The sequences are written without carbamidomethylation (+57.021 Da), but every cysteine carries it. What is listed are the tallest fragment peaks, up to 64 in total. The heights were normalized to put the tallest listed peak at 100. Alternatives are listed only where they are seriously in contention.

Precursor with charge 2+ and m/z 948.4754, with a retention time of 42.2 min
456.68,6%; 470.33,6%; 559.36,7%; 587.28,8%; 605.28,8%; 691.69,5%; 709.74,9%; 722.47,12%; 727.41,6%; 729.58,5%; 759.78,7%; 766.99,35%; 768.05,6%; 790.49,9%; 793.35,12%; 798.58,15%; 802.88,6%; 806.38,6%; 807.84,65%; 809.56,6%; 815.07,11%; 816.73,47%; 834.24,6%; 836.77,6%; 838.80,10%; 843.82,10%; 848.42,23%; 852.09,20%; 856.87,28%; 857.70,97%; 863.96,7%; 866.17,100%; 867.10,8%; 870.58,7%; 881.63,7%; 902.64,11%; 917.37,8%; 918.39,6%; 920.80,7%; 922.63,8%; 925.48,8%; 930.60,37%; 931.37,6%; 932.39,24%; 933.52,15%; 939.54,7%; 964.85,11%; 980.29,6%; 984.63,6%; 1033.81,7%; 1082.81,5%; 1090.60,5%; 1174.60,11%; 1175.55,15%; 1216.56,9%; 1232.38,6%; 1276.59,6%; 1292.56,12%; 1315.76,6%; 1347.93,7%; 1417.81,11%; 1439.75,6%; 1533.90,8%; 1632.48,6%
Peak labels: 722.47 is y7, 932.39 is y9, 1090.60 is y11, 1292.56 is y13, 1439.75 is y14, 806.38 is b7, 1174.60 is b11, 1417.81 is b14, 709.74 is b14(2+), 766.99 is b15(2+), 816.73 is b16(2+), 866.17 is b17(2+), 587.28 is b5-17, 939.54 is precursor-18(2+), 933.52 is y9 M+1
ID: KDVNFSDGTPLTAADVVF
ID confidence: 0.99
PTMs: none
Share of listed intensity explained: 34%
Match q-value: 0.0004
From protein: ABC transporter substrate-binding protein (FXB42_09930, A0A5D0WKR7)
Location: 101-118
Taxon: Acetobacterium wieringae
Precursor neutral mass: 1894.936 Da
Peptide ends: one end was not made by the enzyme
Order not fixed by the main ion series: K1-N4, S6-D7, G8-T9, P10-L11, T12-A14

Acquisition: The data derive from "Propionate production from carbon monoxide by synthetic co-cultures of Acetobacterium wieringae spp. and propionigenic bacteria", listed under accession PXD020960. Organisms in this study: Acetobacterium wieringae and Anaerotignum neopropionicum DSM 3847. Digestion was done with trypsin. The peptide ions were fragmented by CID; the mass spectrometer was LTQ Orbitrap. Low-resolution MS/MS; allow 0.5 m/z on fragment masses.